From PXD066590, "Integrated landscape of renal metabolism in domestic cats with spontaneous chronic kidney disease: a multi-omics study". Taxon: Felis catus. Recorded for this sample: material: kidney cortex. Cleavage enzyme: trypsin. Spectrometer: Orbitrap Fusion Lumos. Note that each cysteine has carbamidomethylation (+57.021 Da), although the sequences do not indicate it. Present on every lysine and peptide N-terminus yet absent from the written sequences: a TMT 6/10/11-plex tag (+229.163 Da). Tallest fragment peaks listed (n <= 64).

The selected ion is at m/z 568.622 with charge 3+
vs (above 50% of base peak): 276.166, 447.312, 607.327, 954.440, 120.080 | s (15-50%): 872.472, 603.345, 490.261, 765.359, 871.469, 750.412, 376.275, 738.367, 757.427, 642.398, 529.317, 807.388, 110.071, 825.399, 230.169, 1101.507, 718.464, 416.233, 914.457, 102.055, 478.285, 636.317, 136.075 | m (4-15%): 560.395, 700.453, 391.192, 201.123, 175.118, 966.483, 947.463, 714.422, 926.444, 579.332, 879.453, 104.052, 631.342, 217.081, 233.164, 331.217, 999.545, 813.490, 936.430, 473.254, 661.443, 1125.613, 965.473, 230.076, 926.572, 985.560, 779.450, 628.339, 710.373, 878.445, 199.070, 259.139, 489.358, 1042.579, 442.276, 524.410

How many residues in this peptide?
It contains 12 residues.

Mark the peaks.
175.118 y1 +R, 276.166 y2 +T, 391.192 y3 +D, 490.261 y4 +V, 603.345 y5 +I, 750.412 y6 +F, 879.453 y7 +E, 966.483 y8 +S, 331.217 b1 +T, 478.285 b2 +F, 607.327 b3 +E, 738.367 b4 +M, 825.399 b5 +S, 954.440 b6 +E, 1101.507 b7 +F, 259.139 y2-NH3, 807.388 b5-H2O, 936.430 b6-H2O, 579.332 a3, 710.373 a4, 926.444 a6, 199.070 int(SE-H2O), 217.081 int(SE), 102.055 imm(E), 104.052 imm(M), 120.080 imm(F), 230.169 cleaved tag

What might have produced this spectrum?
TFEMSEFIVDTR - 99%